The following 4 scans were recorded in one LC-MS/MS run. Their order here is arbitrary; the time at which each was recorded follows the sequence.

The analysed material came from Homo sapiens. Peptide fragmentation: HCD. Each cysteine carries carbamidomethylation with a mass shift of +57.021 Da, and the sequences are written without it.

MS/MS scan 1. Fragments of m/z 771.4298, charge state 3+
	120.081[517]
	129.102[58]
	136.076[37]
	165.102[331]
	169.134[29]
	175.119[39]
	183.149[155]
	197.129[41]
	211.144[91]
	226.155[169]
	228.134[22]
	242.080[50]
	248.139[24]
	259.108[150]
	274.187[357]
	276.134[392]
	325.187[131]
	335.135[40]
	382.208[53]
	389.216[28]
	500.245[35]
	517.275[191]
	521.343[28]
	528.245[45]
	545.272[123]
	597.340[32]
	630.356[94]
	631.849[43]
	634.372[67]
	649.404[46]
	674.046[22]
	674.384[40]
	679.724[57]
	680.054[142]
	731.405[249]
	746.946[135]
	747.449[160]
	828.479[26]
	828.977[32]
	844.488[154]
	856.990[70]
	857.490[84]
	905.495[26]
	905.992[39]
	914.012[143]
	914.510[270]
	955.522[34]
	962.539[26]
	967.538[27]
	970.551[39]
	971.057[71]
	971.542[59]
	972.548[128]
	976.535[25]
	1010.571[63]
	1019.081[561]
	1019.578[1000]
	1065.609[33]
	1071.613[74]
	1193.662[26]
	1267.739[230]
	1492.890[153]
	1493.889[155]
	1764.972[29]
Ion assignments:
m/z 1019.578: y18++ M+1
m/z 1019.081: y18++
m/z 120.081: imm. F
m/z 276.134: b2
m/z 274.187: y2
m/z 914.510: y16++ M+1
m/z 731.405: y6
m/z 1267.739: y11
m/z 517.275: y4
m/z 226.155: internal PK
m/z 747.449: y13++ M+1
m/z 1493.889: y13 M+1
m/z 183.149: internal PL-CO
m/z 844.488: y7
m/z 1492.890: y13
m/z 259.108: b2-NH3
m/z 914.012: y16++
m/z 746.946: y13++
m/z 325.187: internal PLN
m/z 972.548: y8
m/z 545.272: internal PLNGY
m/z 630.356: y5
m/z 211.144: internal PL
m/z 857.490: y15++ M+1
m/z 1071.613: y9
m/z 971.057: y17++ M+1
m/z 856.990: y15++
m/z 634.372: y11++
m/z 1010.571: y18-NH3++
m/z 679.724: y18+++
m/z 382.208: internal PLNG
m/z 649.404: internal PKPVVQ
m/z 197.129: internal PV
m/z 335.135: internal NGY
m/z 970.551: y17++
m/z 175.119: y1
m/z 905.992: y16-NH3++ M+1
m/z 136.076: imm. Y
m/z 500.245: y4-NH3
m/z 955.522: y8-NH3
m/z 828.977: y14++ M+1
m/z 169.134: internal PV-CO
m/z 521.343: internal PKPVV
m/z 389.216: y3
m/z 828.479: y14++
m/z 962.539: b17++
m/z 905.495: y16-NH3++
m/z 248.139: a2
m/z 228.134: internal LN
Ranking:
1) FQPLNGYPKPVVQITLQDVR	99%
Eluted at 54.1 min

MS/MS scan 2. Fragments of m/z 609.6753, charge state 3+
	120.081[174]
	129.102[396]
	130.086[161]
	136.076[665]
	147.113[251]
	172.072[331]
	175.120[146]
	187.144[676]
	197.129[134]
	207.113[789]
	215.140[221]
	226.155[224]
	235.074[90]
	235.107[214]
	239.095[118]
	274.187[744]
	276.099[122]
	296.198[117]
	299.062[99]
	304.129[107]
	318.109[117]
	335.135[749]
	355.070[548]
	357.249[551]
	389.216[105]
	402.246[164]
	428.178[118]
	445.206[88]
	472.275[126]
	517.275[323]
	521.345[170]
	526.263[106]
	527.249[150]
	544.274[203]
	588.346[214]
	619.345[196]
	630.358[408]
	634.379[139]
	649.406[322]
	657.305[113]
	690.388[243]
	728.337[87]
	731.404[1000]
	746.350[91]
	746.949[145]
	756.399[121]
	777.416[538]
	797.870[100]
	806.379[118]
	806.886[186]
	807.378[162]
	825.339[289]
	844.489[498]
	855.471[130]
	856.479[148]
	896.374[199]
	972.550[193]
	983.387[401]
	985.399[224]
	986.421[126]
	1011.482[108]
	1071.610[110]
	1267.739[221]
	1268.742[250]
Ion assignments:
m/z 731.404: y6
m/z 335.135: b3
m/z 274.187: y2
m/z 187.144: internal IT-CO
m/z 136.076: imm. Y
m/z 777.416: b14++
m/z 844.489: y7
m/z 630.358: y5
m/z 172.072: b2
m/z 517.275: y4
m/z 649.406: internal PKPVVQ
m/z 1268.742: y11 M+1
m/z 226.155: internal PK
m/z 1267.739: y11
m/z 215.140: internal IT
m/z 972.550: y8
m/z 521.345: internal PKPVV
m/z 175.120: y1
m/z 746.949: y13++
m/z 634.379: y11++
m/z 197.129: internal PV
m/z 855.471: b8
m/z 756.399: b7
m/z 296.198: internal PVV
m/z 318.109: b3-NH3
m/z 1071.610: y9
m/z 389.216: y3
Ranking:
1) NGYPKPVVQITLQDVR	99%
Eluted at 48.2 min

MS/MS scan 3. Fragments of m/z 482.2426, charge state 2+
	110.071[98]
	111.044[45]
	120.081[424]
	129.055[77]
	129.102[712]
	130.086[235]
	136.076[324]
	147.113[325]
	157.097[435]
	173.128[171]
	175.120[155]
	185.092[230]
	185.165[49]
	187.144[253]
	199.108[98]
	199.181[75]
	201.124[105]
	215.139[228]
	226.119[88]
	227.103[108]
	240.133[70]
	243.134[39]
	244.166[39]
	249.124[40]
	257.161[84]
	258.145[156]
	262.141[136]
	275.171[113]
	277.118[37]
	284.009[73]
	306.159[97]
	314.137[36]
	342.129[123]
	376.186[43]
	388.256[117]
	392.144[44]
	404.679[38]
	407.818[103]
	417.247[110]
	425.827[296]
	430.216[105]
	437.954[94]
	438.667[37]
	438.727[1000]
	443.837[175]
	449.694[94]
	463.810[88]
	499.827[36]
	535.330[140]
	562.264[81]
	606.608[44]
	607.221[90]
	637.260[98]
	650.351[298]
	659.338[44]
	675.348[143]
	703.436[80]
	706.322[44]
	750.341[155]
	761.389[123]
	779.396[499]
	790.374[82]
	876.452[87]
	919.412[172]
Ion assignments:
m/z 438.727: y7++
m/z 129.102: y1-H2O
m/z 779.396: y6
m/z 157.097: a2
m/z 120.081: imm. F
m/z 147.113: y1
m/z 650.351: y5
m/z 130.086: y1-NH3
m/z 185.092: b2
m/z 258.145: y2-NH3
m/z 342.129: internal PED
m/z 761.389: y6-H2O
m/z 388.256: y3
m/z 275.171: y2
m/z 227.103: internal PE
m/z 430.216: y7-NH3++
m/z 199.108: internal PE-CO
m/z 876.452: y7
m/z 257.161: y2-H2O
m/z 392.144: internal EDF
m/z 376.186: internal DFL
m/z 314.137: b3
Ranking:
1) SPEDFLQK	99%
Eluted at 39.4 min

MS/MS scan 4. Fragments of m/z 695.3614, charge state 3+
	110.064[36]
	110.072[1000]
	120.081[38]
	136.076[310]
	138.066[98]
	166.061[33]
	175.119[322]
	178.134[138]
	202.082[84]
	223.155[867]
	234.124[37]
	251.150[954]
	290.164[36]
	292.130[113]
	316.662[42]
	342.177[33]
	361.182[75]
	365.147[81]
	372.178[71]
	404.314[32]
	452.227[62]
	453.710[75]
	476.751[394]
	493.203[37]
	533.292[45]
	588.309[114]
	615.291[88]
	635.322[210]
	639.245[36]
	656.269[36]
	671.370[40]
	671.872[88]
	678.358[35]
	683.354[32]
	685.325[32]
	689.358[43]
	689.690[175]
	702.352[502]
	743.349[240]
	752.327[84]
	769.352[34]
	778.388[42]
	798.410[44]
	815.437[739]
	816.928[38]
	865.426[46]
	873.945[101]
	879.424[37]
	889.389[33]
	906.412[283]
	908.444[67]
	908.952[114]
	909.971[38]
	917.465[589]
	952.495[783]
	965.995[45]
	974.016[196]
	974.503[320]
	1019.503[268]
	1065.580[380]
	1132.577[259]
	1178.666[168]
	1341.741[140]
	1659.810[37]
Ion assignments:
m/z 110.072: imm. H
m/z 251.150: b2
m/z 223.155: a2
m/z 952.495: y8
m/z 815.437: y7
m/z 917.465: y15++
m/z 702.352: y6
m/z 476.751: y8++
m/z 1065.580: y9
m/z 175.119: y1
m/z 136.076: imm. Y
m/z 906.412: b7
m/z 1019.503: b8
m/z 1132.577: b9
m/z 743.349: b6
m/z 635.322: b10++
m/z 974.016: y16++
m/z 689.690: parent-NH3+++
m/z 1178.666: y10
m/z 1341.741: y11
m/z 588.309: y5
m/z 908.952: y15-NH3++
m/z 292.130: internal YQ
m/z 873.945: y14++
m/z 615.291: b5
m/z 202.082: internal SN
m/z 365.147: internal SNY
m/z 453.710: b7++
m/z 361.182: y3
m/z 372.178: b6++
m/z 452.227: b4
m/z 533.292: y9++
m/z 798.410: y7-NH3
m/z 689.358: parent-H2O+++
m/z 671.370: y11++
m/z 816.928: y13++
m/z 493.203: internal SNYQ
m/z 889.389: b7-NH3
m/z 342.177: internal LNN
m/z 685.325: y6-NH3
m/z 683.354: b11-NH3++
Ranking:
1) HLSNYQYLLHLNNLADR	99%
Eluted at 49.5 min